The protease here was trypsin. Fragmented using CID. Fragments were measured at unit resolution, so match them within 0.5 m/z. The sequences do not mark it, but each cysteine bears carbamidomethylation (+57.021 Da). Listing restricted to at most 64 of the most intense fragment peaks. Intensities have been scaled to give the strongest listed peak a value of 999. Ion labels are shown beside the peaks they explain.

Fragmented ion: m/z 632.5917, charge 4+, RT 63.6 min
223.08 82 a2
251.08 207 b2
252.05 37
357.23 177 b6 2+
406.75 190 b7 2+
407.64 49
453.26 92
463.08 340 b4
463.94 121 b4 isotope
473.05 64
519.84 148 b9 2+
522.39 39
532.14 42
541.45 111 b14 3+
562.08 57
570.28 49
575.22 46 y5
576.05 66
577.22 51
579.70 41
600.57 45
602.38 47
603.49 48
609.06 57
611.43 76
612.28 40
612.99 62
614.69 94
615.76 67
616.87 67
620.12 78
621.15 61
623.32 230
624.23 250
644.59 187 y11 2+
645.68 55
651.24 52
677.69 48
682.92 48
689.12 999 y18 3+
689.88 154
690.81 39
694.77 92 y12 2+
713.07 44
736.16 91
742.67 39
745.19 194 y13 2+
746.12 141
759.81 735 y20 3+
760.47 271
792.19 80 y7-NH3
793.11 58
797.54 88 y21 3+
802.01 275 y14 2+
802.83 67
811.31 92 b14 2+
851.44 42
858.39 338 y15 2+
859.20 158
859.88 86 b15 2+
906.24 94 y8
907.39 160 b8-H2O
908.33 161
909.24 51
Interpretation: HIPDLHVLITTPFHPAYVTAER
Est. probability: 99%
PTMs: none | Precursor error: -0.3 ppm | Explained intensity: 59% | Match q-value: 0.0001 | Stretches of unproven order: P3-D4, L5-H6, P12-H14, A16-Y17, V18-R22